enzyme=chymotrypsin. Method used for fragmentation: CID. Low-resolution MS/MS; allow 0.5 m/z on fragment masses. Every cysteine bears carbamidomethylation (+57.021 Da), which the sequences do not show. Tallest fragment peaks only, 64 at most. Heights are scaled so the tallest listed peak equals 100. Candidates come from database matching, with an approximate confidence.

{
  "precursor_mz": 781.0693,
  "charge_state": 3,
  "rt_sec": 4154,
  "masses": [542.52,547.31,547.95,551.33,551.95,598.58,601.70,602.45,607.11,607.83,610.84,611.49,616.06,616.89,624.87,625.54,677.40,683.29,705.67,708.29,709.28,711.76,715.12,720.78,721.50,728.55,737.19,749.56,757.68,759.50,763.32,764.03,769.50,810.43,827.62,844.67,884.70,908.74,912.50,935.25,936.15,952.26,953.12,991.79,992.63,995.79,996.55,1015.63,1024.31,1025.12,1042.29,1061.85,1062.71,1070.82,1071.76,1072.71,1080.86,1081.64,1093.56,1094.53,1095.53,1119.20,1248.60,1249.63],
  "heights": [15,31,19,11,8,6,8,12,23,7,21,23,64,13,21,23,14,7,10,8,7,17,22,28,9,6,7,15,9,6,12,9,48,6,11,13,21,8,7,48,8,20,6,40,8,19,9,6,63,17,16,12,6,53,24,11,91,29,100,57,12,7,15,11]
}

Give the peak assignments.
{"y7": 810.43, "y10": 1093.56, "y10++": 547.31, "y13++": 749.56, "y15++": 827.62, "y16++": 884.70, "y17++": 935.25, "y18++": 991.79, "y19++": 1042.29, "y20++": 1070.82, "b11++": 551.33, "b12": 1248.60, "b12++": 624.87, "b16++": 844.67, "b17++": 908.74, "b18++": 952.26, "b19++": 995.79, "b20++": 1024.31, "b21++": 1080.86, "b11-H2O++": 542.52, "b12-H2O++": 616.06, "y10 M+1": 1094.53, "b12 M+1": 1249.63}

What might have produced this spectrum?
NSGTLTNGVRTFPSVRQSSGLY [near certain, 99%]

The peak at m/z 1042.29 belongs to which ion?
What appears at m/z 1042.29 is y19++, namely the last 19 residues (TLTNGVRTFPSVRQSSGLY), charge 2+.

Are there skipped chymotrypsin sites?
Missed cleavages: 2; C-terminal to L5 and L21.

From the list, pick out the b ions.
b11, b12, b16, b17, b18, b19, b20 and b21.